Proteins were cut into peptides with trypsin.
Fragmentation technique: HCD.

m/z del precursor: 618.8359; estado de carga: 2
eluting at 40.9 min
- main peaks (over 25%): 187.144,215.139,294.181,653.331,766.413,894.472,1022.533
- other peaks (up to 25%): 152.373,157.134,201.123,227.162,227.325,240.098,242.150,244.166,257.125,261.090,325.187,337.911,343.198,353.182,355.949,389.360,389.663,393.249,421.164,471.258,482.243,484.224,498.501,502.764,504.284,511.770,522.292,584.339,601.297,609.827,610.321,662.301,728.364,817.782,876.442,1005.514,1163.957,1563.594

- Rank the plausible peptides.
    TLQQLMEVFK (confident, 99%)

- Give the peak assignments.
  294.181 -> y2+ +FK, 393.249 -> y3+ +V, 522.292 -> y4+ +E, 653.331 -> y5+ +M, 766.413 -> y6+ +L, 894.472 -> y7+ +Q, 1022.533 -> y8+ +Q, 511.770 -> y8++, 215.139 -> b2+ +TL, 343.198 -> b3+ +Q, 471.258 -> b4+ +Q, 584.339 -> b5+ +L, 504.284 -> y4-H2O+, 1005.514 -> y8-NH3+, 502.764 -> y8-H2O++, 325.187 -> b3-H2O+, 187.144 -> a2+, 609.827 -> precursor-H2O++, 610.321 -> precursor-NH3++, 242.150 -> internal-LQ, 257.125 -> internal-QQ, 261.090 -> internal-ME

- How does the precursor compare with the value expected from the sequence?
  Theoretical m/z = 618.8365, thus error = -0.9 ppm.

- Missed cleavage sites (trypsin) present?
  No site was missed.